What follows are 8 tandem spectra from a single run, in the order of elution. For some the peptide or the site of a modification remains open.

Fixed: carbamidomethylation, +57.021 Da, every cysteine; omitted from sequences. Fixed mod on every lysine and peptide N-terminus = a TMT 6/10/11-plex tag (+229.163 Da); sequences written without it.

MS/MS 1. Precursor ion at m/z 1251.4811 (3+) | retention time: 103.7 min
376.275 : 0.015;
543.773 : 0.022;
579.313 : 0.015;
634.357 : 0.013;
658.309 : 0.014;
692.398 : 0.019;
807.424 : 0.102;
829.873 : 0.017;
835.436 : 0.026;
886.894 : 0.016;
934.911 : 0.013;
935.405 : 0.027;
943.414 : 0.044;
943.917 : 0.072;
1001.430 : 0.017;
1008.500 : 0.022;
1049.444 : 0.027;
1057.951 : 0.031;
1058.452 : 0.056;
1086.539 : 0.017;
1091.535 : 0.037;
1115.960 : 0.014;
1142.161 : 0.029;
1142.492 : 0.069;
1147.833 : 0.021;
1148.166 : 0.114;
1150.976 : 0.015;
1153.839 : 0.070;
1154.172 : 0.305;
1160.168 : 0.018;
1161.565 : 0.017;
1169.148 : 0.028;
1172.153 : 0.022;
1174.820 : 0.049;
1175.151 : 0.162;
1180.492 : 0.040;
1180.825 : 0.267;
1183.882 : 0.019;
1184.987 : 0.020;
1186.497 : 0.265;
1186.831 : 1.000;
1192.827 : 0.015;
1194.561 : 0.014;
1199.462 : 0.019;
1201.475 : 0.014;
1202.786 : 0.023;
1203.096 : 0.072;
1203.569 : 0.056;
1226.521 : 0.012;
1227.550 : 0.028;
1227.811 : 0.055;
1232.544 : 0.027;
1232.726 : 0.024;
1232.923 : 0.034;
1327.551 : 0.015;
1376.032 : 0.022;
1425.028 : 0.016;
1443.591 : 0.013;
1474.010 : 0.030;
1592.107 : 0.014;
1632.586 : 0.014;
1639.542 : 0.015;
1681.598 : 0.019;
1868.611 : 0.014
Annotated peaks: 807.424 (b4), 943.917 (y14²⁺ isotope), 1058.452 (y16²⁺ isotope), 943.414 (y14²⁺), 1091.535 (b7-H3PO4), 1057.951 (y16²⁺), 935.405 (y14-NH3²⁺ isotope), 1049.444 (y16-NH3²⁺), 835.436 (y5), 1008.500 (b6), 543.773 (y7²⁺), 692.398 (b3), 1086.539 (y7), 376.275 (y1), 579.313 (b2), 658.309 (y9²⁺), 934.911 (y14-NH3²⁺), 634.357 (y3)
Peptide call: YWIDSNT[+79.9663]S[+79.9663]S[+79.9663]DNDNNNNNNDNHSNEEK
Confidence in the match: favoured, 75%
Runners-up: YWIDS[+79.9663]NTS[+79.9663]S[+79.9663]DNDNNNNNNDNHSNEEK, outside chance, 10%

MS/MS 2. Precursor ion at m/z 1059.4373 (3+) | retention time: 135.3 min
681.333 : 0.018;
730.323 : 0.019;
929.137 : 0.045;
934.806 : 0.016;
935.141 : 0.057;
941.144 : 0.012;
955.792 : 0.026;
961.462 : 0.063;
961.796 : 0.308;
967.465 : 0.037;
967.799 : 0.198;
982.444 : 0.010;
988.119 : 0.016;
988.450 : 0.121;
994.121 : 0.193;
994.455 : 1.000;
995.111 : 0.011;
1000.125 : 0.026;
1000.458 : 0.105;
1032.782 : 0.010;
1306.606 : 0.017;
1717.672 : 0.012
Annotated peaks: 730.323 (y9²⁺), 681.333 (y9-H3PO4²⁺), 1306.606 (b8), 1717.672 (b11)
Peptide call: NS[+79.9663]YFSREIS[+79.9663]EDFFAS[+79.9663]NS[+79.9663]RNK
Confidence in the match: outside chance, 30%
Runners-up: NSYFS[+79.9663]REIS[+79.9663]EDFFAS[+79.9663]NS[+79.9663]RNK, outside chance, 15%; NSY[+79.9663]FSREIS[+79.9663]EDFFAS[+79.9663]NS[+79.9663]RNK, outside chance, 5%

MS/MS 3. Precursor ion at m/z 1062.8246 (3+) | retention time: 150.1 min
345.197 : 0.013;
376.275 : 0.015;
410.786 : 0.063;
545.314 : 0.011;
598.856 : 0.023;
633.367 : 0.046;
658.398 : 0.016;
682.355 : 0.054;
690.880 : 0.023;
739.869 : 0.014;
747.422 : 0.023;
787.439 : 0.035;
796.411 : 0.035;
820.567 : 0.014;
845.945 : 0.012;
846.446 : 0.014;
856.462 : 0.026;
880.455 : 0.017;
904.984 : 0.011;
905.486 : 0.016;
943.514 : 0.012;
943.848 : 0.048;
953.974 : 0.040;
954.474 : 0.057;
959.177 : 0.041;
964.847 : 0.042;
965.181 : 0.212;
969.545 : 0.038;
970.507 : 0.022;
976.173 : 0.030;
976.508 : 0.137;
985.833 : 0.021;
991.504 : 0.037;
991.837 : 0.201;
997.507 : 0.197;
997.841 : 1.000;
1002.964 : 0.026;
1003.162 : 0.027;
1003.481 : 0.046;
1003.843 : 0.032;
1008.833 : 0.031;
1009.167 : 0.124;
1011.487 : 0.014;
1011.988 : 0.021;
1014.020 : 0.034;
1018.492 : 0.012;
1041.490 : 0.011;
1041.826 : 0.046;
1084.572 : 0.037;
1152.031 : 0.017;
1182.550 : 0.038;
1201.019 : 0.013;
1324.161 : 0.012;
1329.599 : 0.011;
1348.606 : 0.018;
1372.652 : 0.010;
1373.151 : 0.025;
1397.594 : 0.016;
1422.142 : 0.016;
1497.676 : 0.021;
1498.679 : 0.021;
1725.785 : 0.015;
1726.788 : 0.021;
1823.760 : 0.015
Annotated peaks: 410.786 (y3²⁺), 954.474 (y12-H3PO4²⁺ isotope), 682.355 (y7²⁺), 633.367 (y7-H3PO4²⁺), 953.974 (y12-H3PO4²⁺), 969.545 (b7-H3PO4), 1182.550 (b8), 1084.572 (b8-H3PO4), 787.439 (b5), 796.411 (y9²⁺), 1002.964 (y12²⁺), 856.462 (b6-H3PO4), 1373.151 (y19-H3PO4²⁺ isotope), 747.422 (y9-H3PO4²⁺), 690.880 (y8-H3PO4²⁺), 598.856 (y6²⁺), 1498.679 (b11-H3PO4 isotope), 1011.988 (y13-H3PO4²⁺ isotope), 1497.676 (b11-H3PO4), 1726.788 (b13-H3PO4 isotope), 880.455 (y11-H3PO4²⁺), 658.398 (b4), 1397.594 (b19-NH3²⁺), 376.275 (y1), 1823.760 (b13), 1725.785 (b13-H3PO4), 846.446 (y10²⁺ isotope), 739.869 (y8²⁺), 1011.487 (y13-H3PO4²⁺), 820.567 (y3), 345.197 (b1), 845.945 (y10²⁺), 545.314 (b3), 1041.490 (precursor-CH4SO³⁺), 1372.652 (y19-H3PO4²⁺)
Peptide call: DSLLES[+79.9663]IDM[+15.9949]S[+79.9663]VLDS[+79.9663]NFDSKK
Confidence in the match: uncertain, 50%
Runners-up: DSILES[+79.9663]IDM[+15.9949]S[+79.9663]VLDS[+79.9663]NFDSKK, uncertain, 50%

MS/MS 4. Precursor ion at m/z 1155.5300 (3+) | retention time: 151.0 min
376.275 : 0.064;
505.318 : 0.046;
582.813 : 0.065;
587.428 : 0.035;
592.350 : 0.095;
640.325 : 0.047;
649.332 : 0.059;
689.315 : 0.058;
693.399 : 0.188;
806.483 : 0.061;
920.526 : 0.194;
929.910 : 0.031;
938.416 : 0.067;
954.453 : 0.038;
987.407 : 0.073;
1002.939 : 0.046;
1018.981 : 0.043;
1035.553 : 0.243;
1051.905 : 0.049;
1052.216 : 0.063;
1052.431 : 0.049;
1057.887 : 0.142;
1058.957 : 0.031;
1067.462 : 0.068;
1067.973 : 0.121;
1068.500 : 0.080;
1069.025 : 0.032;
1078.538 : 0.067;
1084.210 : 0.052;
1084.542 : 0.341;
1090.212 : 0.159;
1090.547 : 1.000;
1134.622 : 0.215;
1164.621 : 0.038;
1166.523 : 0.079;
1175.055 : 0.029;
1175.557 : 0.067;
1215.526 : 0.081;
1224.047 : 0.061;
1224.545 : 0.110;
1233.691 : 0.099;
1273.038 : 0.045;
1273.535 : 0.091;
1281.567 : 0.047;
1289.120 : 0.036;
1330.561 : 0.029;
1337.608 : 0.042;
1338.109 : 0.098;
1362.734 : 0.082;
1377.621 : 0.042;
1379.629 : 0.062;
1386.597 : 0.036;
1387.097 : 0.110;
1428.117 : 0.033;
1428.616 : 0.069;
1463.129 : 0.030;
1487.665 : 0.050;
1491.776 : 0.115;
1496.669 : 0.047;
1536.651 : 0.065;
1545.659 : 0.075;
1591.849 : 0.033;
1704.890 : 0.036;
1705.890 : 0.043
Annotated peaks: 1035.553 (y7), 1134.622 (y8), 920.526 (y6), 693.399 (y4), 1491.776 (y11), 1224.545 (b17-H3PO4²⁺ isotope), 1387.097 (b19²⁺ isotope), 1233.691 (y9), 1338.109 (b19-H3PO4²⁺ isotope), 592.350 (y3), 1273.535 (b17²⁺ isotope), 1362.734 (y10), 1215.526 (b16²⁺), 1166.523 (b16-H3PO4²⁺), 987.407 (b12²⁺), 1428.616 (b20-NH3²⁺), 1067.462 (b14-H3PO4²⁺), 938.416 (b12-H3PO4²⁺), 582.813 (b6-H3PO4²⁺), 1536.651 (b22-NH3²⁺), 376.275 (y1), 806.483 (y5), 1224.047 (b17-H3PO4²⁺), 689.315 (b7²⁺), 640.325 (b7-H3PO4²⁺), 1002.939 (b13-H3PO4²⁺), 505.318 (y2), 1273.038 (b17²⁺), 1705.890 (y13 isotope), 1377.621 (b7), 1337.608 (b19-H3PO4²⁺), 1164.621 (b6-H3PO4), 1704.890 (y13), 1386.597 (b19²⁺), 587.428 (b1), 1428.117 (b20-H2O²⁺)
Peptide call: KNS[+79.9663]NT[+79.9663]VDSS[+79.9663]ENVEEVVDNLTSEK
Confidence in the match: uncertain, 55%
Runners-up: KNS[+79.9663]NT[+79.9663]VDS[+79.9663]SENVEEVVDNLTSEK, uncertain, 40%

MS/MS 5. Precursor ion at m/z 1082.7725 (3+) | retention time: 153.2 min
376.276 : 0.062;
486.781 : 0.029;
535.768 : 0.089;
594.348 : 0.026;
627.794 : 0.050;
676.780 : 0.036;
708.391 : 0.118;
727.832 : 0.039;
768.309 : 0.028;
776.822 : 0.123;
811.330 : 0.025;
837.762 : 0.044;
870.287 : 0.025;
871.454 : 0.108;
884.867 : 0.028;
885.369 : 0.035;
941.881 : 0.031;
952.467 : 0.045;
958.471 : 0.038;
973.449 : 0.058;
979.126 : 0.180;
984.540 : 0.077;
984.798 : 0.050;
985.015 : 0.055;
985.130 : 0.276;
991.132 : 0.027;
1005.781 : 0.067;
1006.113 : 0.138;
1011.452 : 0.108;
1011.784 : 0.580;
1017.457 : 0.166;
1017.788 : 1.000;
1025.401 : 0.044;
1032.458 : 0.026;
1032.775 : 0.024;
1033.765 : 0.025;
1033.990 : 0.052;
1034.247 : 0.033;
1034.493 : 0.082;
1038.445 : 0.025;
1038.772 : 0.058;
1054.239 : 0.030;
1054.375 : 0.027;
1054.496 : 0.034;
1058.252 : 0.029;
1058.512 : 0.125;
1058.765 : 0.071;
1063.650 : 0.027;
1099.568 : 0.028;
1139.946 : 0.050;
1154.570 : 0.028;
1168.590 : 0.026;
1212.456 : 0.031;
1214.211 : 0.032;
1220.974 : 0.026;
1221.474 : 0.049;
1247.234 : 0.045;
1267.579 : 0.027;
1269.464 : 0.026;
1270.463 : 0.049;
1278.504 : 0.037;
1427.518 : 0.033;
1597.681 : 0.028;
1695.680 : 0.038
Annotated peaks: 776.822 (b9²⁺), 708.391 (y4), 871.454 (y5), 535.768 (b5²⁺), 984.540 (y6), 376.276 (y1), 627.794 (b7-H3PO4²⁺), 1221.474 (b16-H3PO4²⁺ isotope), 727.832 (b9-H3PO4²⁺), 676.780 (b7²⁺), 885.369 (b11-H3PO4²⁺ isotope), 1427.518 (b19-NH3²⁺), 941.881 (b12-H3PO4²⁺), 486.781 (b5-H3PO4²⁺), 1099.568 (y7), 884.867 (b11-H3PO4²⁺), 768.309 (b9-NH3²⁺), 1220.974 (b16-H3PO4²⁺), 1168.590 (y8-H3PO4), 594.348 (y3), 811.330 (b10-H3PO4²⁺)
Peptide call: KSS[+79.9663]NDS[+79.9663]DAES[+79.9663]FNS[+79.9663]DLYNSMK
Confidence in the match: uncertain, 50%
Runners-up: KS[+79.9663]SNDS[+79.9663]DAES[+79.9663]FNS[+79.9663]DLYNSMK, uncertain, 45%

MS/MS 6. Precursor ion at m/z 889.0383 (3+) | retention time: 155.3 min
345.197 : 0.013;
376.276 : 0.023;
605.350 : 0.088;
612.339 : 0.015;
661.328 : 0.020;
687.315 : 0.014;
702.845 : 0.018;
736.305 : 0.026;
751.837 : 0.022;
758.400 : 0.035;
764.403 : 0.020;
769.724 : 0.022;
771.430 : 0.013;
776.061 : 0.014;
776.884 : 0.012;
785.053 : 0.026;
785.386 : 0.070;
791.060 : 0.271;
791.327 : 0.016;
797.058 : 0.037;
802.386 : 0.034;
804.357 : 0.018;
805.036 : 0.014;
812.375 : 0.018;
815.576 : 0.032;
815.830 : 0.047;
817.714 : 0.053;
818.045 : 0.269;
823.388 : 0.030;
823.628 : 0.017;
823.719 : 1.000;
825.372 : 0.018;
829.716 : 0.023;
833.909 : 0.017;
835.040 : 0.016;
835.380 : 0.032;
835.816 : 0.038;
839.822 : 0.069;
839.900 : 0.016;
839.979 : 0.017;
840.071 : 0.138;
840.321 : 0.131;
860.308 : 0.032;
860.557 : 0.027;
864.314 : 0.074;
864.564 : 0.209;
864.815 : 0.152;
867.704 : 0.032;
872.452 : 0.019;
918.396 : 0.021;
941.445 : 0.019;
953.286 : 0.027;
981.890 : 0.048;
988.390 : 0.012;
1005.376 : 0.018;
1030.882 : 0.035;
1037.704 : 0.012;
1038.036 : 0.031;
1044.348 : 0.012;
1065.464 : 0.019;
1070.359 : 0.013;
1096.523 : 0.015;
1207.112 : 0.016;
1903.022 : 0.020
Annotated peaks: 605.350 (b3), 981.890 (y13-H3PO4²⁺), 1030.882 (y13²⁺), 867.704 (precursor-CH4SO³⁺), 736.305 (y9-H3PO4²⁺), 376.276 (y1), 751.837 (b10-H3PO4²⁺), 918.396 (y5), 661.328 (b9-H3PO4²⁺), 1065.464 (y6), 804.357 (y4), 825.372 (b11-H3PO4²⁺), 1096.523 (b7), 345.197 (b1), 771.430 (b5-H3PO4)
Peptide call: DFLPS[+79.9663]NLS[+79.9663]RT[+79.9663]FNNM[+15.9949]S[+79.9663]K
Confidence in the match: probable, 90%
Runners-up: n/a

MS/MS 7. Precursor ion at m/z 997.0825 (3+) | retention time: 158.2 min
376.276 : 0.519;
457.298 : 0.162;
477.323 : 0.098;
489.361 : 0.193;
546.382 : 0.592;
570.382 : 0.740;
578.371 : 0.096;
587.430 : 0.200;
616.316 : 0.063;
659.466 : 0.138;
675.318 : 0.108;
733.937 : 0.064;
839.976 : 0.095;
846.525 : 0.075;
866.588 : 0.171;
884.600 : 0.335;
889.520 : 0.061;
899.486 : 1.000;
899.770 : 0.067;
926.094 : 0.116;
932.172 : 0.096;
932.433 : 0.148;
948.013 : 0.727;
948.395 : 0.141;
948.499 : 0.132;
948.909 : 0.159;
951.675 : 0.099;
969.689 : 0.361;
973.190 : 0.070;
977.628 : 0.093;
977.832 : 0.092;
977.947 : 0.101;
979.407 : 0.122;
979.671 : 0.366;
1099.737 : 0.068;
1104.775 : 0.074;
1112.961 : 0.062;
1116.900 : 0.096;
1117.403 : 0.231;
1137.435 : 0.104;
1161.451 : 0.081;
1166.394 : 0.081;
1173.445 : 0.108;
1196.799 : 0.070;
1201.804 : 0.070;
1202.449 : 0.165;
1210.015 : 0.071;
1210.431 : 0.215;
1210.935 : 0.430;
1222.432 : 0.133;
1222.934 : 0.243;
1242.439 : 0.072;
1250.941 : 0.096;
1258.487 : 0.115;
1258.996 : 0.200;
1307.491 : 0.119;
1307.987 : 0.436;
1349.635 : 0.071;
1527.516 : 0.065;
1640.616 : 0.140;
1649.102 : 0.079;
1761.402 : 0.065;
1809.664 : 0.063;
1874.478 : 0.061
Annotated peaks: 570.382 (b3), 546.382 (y3), 376.276 (y1), 1210.935 (y18²⁺ isotope), 1210.431 (y18²⁺), 489.361 (y2), 457.298 (b2), 932.433 (b6-NH3), 1640.616 (b11), 659.466 (y4), 675.318 (y10²⁺), 1161.451 (y18-H3PO4²⁺), 1349.635 (y10), 1527.516 (b10), 889.520 (y6)
Peptide call: NILPS[+79.9663]DS[+79.9663]S[+79.9663]EDLDDDDDDLGLK
Confidence in the match: probable, 90%
Runners-up: n/a

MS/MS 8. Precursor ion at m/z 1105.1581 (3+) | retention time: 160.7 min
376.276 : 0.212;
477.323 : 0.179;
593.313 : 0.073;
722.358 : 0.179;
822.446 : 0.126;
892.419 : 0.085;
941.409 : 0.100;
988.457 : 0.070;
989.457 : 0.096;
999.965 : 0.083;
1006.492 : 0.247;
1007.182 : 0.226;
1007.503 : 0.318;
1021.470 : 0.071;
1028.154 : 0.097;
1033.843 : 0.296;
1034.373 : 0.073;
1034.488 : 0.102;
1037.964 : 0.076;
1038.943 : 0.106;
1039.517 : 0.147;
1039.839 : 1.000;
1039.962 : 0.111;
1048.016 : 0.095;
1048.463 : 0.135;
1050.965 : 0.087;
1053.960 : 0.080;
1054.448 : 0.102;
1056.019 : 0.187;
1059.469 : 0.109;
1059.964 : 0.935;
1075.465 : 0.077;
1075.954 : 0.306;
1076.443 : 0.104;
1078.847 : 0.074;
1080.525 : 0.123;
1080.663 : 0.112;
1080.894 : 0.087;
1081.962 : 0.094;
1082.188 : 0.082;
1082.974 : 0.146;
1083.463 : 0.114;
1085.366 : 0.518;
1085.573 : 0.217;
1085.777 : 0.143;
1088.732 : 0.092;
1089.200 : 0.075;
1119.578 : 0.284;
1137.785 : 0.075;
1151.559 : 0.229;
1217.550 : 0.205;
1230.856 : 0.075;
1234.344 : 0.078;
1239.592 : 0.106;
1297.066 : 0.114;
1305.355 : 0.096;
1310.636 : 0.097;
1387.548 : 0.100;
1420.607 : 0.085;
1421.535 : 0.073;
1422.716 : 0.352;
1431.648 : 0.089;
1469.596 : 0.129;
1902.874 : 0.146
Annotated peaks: 1422.716 (b11), 1007.503 (y7-H3PO4 isotope), 1119.578 (y8-H3PO4), 1006.492 (y7-H3PO4), 1151.559 (b8), 376.276 (y1), 1217.550 (y8), 722.358 (b4), 477.323 (y2), 822.446 (y5), 1080.525 (b7), 1431.648 (y10), 593.313 (b3)
Peptide call: FTDEPNFASAIS[+79.9663]YEDVLS[+79.9663]DSEETK at M+1
Confidence in the match: uncertain, 45%
Runners-up: FTDEPNFAS[+79.9663]AISYEDVLS[+79.9663]DSEETK at M+1, outside chance, 25%; FTDEPNFASAISY[+79.9663]EDVLS[+79.9663]DSEETK at M+1, outside chance, 15%

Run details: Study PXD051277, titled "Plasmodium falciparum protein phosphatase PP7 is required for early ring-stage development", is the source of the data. Sample origin: Plasmodium falciparum 3D7. The study examines the role of the calcium-dependent phosphatase PP7 in asexual blood-stage Plasmodium falciparum using a rapamycin-inducible DiCre gene disruption line. Schizonts from vehicle (DMSO) and rapamycin-treated PP7-HA:loxP parasites (five replicates each) were pooled into one TMT10plex set for phosphoproteomics, so each run mixes both conditions. Sample conditions: strain: 3D7 DiCre PP7-HA:loxP; material: schizonts (saponin-lysed parasite pellet); medium: RPMI 1640 with Albumax II in human erythrocytes; extract: SMOAC phosphopeptide enrichment, basic reversed-phase fractionation; tmt channels: vehicle (DMSO) vs rapamycin-induced PP7 disruption, 5 each; fraction: fraction 4. Proteins were digested with trypsin. Acquisition: CID on Orbitrap Eclipse.